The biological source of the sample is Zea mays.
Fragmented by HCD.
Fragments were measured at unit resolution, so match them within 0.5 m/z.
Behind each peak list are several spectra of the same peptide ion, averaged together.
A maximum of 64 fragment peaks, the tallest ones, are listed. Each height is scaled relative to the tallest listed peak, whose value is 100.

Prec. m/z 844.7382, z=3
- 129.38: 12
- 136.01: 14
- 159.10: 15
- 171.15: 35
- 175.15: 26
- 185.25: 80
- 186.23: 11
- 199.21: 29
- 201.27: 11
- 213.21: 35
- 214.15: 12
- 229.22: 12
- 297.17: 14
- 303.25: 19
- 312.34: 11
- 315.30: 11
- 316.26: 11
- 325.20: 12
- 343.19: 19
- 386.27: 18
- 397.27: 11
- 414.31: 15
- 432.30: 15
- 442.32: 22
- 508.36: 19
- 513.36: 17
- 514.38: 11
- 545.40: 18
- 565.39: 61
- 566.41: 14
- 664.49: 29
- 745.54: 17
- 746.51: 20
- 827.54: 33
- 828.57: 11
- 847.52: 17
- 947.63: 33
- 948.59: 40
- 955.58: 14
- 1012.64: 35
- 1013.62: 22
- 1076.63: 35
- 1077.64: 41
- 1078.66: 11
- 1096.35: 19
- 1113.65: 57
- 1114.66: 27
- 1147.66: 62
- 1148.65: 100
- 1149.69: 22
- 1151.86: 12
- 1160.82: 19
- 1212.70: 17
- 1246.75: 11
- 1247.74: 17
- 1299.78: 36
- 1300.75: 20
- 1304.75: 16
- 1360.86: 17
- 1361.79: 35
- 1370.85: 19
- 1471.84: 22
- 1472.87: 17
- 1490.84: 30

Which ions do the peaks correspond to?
[(175.15, "y1"), (312.34, "y2"), (508.36, "y4"), (565.39, "y5"), (664.49, "y6"), (827.54, "y7"), (414.31, "y7(2+)"), (955.58, "y8"), (1012.64, "y9"), (1113.65, "y10"), (1212.70, "y11"), (1299.78, "y12"), (1370.85, "y13"), (1471.84, "y14"), (1096.35, "y20(2+)"), (1160.82, "y21(2+)"), (213.21, "b2"), (746.51, "b7"), (185.25, "a2"), (136.01, "imm(Y)"), (159.10, "imm(W)"), (566.41, "y5+i"), (828.57, "y7+i"), (1013.62, "y9+i"), (1114.66, "y10+i"), (1300.75, "y12+i"), (1472.87, "y14+i")]

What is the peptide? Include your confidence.
LVESSDDWETASVTGQYVGPVHR
ID confidence: 0.99

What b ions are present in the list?
b2 and b7.